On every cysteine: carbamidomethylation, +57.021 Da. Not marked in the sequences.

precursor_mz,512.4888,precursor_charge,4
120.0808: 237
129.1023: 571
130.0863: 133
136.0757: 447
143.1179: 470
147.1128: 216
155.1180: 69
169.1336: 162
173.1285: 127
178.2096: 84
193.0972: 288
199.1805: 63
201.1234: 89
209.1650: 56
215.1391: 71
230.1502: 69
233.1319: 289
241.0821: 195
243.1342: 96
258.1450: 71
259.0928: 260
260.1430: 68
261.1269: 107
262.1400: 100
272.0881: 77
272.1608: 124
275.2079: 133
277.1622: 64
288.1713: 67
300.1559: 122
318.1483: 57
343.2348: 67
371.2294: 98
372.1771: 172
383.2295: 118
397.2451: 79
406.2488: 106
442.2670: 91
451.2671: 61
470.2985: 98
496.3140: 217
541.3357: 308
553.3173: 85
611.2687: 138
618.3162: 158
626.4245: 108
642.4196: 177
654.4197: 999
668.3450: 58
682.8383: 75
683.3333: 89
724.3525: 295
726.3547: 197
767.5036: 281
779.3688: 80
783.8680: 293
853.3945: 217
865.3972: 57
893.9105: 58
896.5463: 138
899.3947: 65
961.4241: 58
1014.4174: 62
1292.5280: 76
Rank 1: M(+15.99)LGYDSEFRYSEFMKK (99%)
PTMs: oxidation on M1; Molecular formula: C92H135N21O28S2; Neutral mass: 2045.926 Da; Stretches of unproven order: M1-L2, F8-E12
Explained peaks:
120.0808: 237 (imm F)
129.1023: 571 (y1-H2O)
130.0863: 133 (y1-NH3)
136.0757: 447 (imm Y)
143.1179: 470 (unknown)
147.1128: 216 (y1)
155.1180: 69 (unknown)
169.1336: 162 (unknown)
173.1285: 127 (unknown)
178.2096: 84 (unknown)
193.0972: 288 (unknown)
199.1805: 63 (unknown)
201.1234: 89 (unknown)
209.1650: 56 (unknown)
215.1391: 71 (unknown)
230.1502: 69 (unknown)
233.1319: 289 (a2)
241.0821: 195 (unknown)
243.1342: 96 (unknown)
258.1450: 71 (unknown)
259.0928: 260 (unknown)
260.1430: 68 (unknown)
261.1269: 107 (b2)
262.1400: 100 (unknown)
272.0881: 77 (unknown)
272.1608: 124 (unknown)
275.2079: 133 (y2)
277.1622: 64 (y4++)
288.1713: 67 (unknown)
300.1559: 122 (unknown)
318.1483: 57 (b3)
343.2348: 67 (unknown)
371.2294: 98 (unknown)
372.1771: 172 (unknown)
383.2295: 118 (unknown)
397.2451: 79 (unknown)
406.2488: 106 (y3)
442.2670: 91 (unknown)
451.2671: 61 (unknown)
470.2985: 98 (unknown)
496.3140: 217 (unknown)
541.3357: 308 (unknown)
553.3173: 85 (y4)
611.2687: 138 (unknown)
618.3162: 158 (y9++)
626.4245: 108 (unknown)
642.4196: 177 (unknown)
654.4197: 999 (unknown)
668.3450: 58 (unknown)
682.8383: 75 (y10++)
683.3333: 89 (y10++ isotope)
724.3525: 295 (unknown)
726.3547: 197 (y11++)
767.5036: 281 (unknown)
779.3688: 80 (unknown)
783.8680: 293 (y12++)
853.3945: 217 (unknown)
865.3972: 57 (y13++)
893.9105: 58 (y14++)
896.5463: 138 (unknown)
899.3947: 65 (unknown)
961.4241: 58 (unknown)
1014.4174: 62 (unknown)
1292.5280: 76 (unknown)

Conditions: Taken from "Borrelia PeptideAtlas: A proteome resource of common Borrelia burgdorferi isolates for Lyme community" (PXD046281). Taxon: Borreliella burgdorferi. Conditions of this sample: run type: fraction series; strain: B31-5A4; extract: total proteome, high pH reversed-phase fractionation; fraction: fraction 8.